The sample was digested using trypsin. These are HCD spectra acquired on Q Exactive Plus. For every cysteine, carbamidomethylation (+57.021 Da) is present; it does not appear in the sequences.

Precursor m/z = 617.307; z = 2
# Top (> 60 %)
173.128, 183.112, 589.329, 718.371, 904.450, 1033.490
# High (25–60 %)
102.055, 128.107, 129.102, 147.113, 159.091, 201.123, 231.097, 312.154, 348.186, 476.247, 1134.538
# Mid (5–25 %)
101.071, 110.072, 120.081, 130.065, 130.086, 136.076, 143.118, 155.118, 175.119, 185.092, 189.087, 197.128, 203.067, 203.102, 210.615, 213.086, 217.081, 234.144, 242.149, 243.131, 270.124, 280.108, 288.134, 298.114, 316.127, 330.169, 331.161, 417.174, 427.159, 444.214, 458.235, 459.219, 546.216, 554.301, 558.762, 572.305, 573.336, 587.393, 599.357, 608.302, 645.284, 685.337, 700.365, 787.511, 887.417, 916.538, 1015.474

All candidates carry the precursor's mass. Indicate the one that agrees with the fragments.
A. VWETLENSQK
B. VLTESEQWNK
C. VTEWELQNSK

C, which is VTEWELQNSK.

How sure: 0.99
Identified fragments:
Q immonium 101.071
E immonium 102.055
y1-H2O 129.102
y1-NH3 130.086
y1 147.113
W immonium 159.091
a2 173.128
b2-H2O 183.112
b2 201.123
internal TE-CO 203.102
internal TE-H2O 213.086
internal TE 231.097
y2 234.144
internal LQ 242.149
internal EL 243.131
internal EW-CO 288.134
b3-H2O 312.154
internal EW 316.127
b3 330.169
y3-NH3 331.161
y3 348.186
internal TEW 417.174
y7-NH3(2+) 444.214
y4-H2O 458.235
y4-NH3 459.219
y4 476.247
internal TEWE 546.216
y9-H2O(2+) 558.762
y5-NH3 572.305
y5 589.329
precursor-H2O(2+) 608.302
b5 645.284
y6-H2O 700.365
y6 718.371
y7-NH3 887.417
y7 904.450
y8-H2O 1015.474
y8 1033.490
y9 1134.538